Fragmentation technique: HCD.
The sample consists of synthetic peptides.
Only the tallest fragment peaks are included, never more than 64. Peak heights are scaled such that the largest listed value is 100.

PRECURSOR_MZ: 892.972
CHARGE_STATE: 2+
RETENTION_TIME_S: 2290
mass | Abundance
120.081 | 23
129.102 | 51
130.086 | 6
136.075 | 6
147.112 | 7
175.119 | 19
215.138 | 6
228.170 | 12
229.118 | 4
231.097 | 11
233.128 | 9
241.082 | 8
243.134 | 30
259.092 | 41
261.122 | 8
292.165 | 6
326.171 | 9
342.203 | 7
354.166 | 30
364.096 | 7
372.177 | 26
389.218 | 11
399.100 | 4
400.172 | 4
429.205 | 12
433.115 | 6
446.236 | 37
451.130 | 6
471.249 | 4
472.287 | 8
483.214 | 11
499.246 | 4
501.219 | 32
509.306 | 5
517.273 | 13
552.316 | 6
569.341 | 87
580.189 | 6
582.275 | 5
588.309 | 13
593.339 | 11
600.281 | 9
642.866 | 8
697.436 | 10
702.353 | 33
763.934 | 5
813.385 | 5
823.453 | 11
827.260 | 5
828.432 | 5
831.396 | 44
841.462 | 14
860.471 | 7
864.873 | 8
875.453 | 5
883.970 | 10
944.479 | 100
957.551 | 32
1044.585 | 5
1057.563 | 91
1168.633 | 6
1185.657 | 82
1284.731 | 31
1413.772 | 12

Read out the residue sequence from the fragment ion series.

Precursor m/z 892.972, charge 2+, neutral mass 1783.929 Da.

We read the y series from the C-terminus, starting from water plus a proton (19.018):
y1 175.119: +156.101 = R
y? 446.236: +271.117 = maybe D + R; order not shown
y? 517.273: +71.037 = A
y? 588.309: +71.036 = A
y? 702.353: +114.044 = N
y? 831.396: +129.043 = E
y? 944.479: +113.083 = L/I
y? 1057.563: +113.084 = L/I
y? 1185.657: +128.094 = K
y? 1284.731: +99.074 = V
y? 1413.772: +129.041 = E
Delta mass, final y ion to intact peptide (MH+): 371.16 = an unresolved gap

b series from the N-terminal end, starting value H+ (1.007):
b2 259.092: +258.085 = a gap consistent with E + E
b3 372.177: +113.085 = L/I
b4 501.219: +129.042 = E
b5 600.281: +99.062 = V
b7 841.462: +241.181 = maybe K + L/I; order not shown

From these steps alone: [258.085 Da]LEVKLLENAA[271.117 Da]R. Any L could be I.

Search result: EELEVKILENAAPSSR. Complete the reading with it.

258.085 = EE (calculated 258.085)
271.117 = PSS (calculated 271.117)
The peptide's calculated mass is 1783.932 Da.

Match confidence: 99%
Fragment matches: y1 175.119 | EL-CO internal 215.138 | VK internal 228.170 | EV internal 229.118 | a2 231.097 | b2-H2O 241.082 | EL internal 243.134 | b2 259.092 | LEV internal 342.203 | b3-H2O 354.166 | b3 372.177 | y4-NH3 429.205 | y4 446.236 | b4 501.219 | y5 517.273 | b5-H2O 582.275 | y6 588.309 | y11²⁺ 593.339 | b5 600.281 | y12²⁺ 642.866 | y7 702.353 | y14²⁺ 763.934 | y8-H2O 813.385 | b7-H2O 823.453 | y8 831.396 | b7 841.462 | precursor-H2O²⁺ 883.970 | y9 944.479 | y10 1057.563 | y11-NH3 1168.633 | y11 1185.657 | y12 1284.731 | y13 1413.772